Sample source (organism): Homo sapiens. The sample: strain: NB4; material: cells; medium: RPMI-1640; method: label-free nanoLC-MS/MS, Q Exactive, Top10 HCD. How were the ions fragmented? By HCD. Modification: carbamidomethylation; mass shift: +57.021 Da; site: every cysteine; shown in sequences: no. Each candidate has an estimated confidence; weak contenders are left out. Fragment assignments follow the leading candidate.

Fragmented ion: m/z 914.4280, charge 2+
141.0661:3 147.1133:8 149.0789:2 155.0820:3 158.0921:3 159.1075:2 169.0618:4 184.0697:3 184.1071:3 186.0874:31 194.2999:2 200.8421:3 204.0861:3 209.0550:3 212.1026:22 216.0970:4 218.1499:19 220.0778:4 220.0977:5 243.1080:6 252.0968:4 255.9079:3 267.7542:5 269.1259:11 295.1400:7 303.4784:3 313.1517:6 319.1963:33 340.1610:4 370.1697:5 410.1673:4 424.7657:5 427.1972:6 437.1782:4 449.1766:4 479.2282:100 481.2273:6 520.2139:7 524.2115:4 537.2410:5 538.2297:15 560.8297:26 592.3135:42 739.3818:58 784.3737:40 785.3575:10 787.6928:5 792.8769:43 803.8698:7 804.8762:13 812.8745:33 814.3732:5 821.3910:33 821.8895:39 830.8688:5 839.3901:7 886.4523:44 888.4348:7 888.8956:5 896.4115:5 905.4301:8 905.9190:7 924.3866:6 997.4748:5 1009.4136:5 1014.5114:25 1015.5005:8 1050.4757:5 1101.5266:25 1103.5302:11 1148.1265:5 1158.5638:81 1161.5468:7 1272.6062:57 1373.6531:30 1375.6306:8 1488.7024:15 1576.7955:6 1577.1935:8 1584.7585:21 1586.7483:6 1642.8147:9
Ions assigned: 479.23 = y4+, 1158.56 = y10+, 739.38 = y6+, 1272.61 = y11+, 886.45 = y7+, 792.88 = y14++, 592.31 = y5+, 784.37 = y14-NH3++, 821.89 = y15++ M+1, 812.87 = y15-NH3++, 821.39 = y15++, 319.20 = y3+, 186.09 = b2+, 1373.65 = y12+, 1101.53 = y9+, 1014.51 = y8+, 212.10 = int. PN, 1584.76 = y14+, 218.15 = y2+, 538.23 = b6-NH3+, 269.13 = int. GPN, 147.11 = y1+, 295.14 = int. PNT-H2O, 427.20 = int. PNTN, 313.15 = int. PNT, 924.39 = b10-NH3+, 243.11 = b3+, 997.47 = y8-NH3+, 370.17 = int. GPNT, 537.24 = b6-H2O+, 216.10 = int. NT, 437.18 = b5-NH3+, 169.06 = b2-NH3+, 340.16 = b4+, 158.09 = a2+, 184.11 = int. PN-CO, 155.08 = int. GP
Peptide call: NAGPNTNGSQFFICTAK picked at isotope +1
Probability correct: 0.90
Mods: only the fixed ones | Matched intensity: 76% | Bonds covered: 15 of 16 | Order taken from the database: N1-A2